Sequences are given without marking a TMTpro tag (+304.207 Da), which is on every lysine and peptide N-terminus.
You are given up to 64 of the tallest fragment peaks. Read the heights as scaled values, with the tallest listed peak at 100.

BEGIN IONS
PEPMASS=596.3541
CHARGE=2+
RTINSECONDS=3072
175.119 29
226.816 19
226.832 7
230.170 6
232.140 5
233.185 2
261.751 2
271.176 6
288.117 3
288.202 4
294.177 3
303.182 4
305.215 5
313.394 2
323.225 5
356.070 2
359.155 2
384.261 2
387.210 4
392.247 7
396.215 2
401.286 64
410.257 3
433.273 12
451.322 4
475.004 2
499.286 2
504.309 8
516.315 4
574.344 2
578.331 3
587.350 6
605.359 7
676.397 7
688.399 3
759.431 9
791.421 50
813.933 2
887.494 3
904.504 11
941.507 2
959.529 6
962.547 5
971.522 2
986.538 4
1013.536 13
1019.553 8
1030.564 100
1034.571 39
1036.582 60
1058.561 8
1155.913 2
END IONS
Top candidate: QATADILR
Reliability: 0.99
Modified residues: only the fixed ones
Molecular formula: C45[13C]7H91N13[15N]2O16
Calculated monoisotopic mass: 1190.6944 Da
Share of listed intensity explained: 41%
Bonds covered: 7 of 7
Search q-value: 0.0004
Precursor neutral mass: 1190.694 Da
Identified fragments: y1 175.119; y2-NH3 271.176; TAD internal 288.117; y2 288.202; y5(2+) 294.177; intact tag 305.215; ATAD internal 359.155; y3-NH3 384.261; y3 401.286; b1 433.273; y4-NH3 499.286; b2 504.309; y4 516.315; y5 587.350; b3 605.359; b4 676.397; y6 688.399; y7 759.431; b5 791.421; b6 904.504

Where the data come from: Proteolysis was carried out with trypsin. The instrument used was Orbitrap Fusion Lumos.